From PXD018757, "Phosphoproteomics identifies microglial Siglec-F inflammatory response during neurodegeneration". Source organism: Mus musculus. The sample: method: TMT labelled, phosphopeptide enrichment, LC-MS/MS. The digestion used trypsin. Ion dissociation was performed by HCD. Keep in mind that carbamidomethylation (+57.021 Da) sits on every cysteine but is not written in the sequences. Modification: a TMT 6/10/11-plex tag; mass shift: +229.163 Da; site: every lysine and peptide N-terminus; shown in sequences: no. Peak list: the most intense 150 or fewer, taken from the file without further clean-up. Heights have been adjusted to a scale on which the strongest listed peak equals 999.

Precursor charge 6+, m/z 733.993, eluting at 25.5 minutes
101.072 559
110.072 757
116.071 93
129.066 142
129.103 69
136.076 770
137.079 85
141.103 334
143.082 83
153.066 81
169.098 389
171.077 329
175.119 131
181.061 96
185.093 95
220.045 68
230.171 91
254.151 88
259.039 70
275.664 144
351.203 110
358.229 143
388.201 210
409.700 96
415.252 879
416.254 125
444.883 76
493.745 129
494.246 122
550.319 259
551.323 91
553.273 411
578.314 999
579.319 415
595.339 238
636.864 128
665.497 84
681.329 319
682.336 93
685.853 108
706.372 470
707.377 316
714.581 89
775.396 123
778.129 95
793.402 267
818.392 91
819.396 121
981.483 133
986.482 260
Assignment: QGYQSTSPALS[Phospho]PTHQNS[Phospho]HYRPSPPHTS[Phospho]PAHQGASYR 0.30; QGYQSTSPALS[Phospho]PT[Phospho]HQNSHYRPSPPHTS[Phospho]PAHQGASYR 0.15; QGYQSTSPALS[Phospho]PTHQNS[Phospho]HYRPS[Phospho]PPHTSPAHQGASYR 0.10; QGYQSTSPALSPT[Phospho]HQNS[Phospho]HYRPSPPHTS[Phospho]PAHQGASYR 0.05
Observed mass: 4397.914 Da
Peaks accounted for, assuming the first: imm. Q 101.072; imm. H 110.072; int GA 129.066; imm. Y 136.076; imm. Y isotope 137.079; int PA-28 141.103; int PA 169.098; y1 175.119; int SP 185.093; cleaved tag 230.171; b1 358.229; y7(2+) 409.700; b2 415.252; b2 isotope 416.254; y9(2+) 493.745; y9(2+) isotope 494.246; a3 550.319; a3 isotope 551.323; y5 553.273; b3 578.314; b3 isotope 579.319; y6 681.329; y6 isotope 682.336; b4 706.372; b4 isotope 707.377; b5-18 775.396; b5 793.402; y7 818.392; b7 981.483; y9 986.482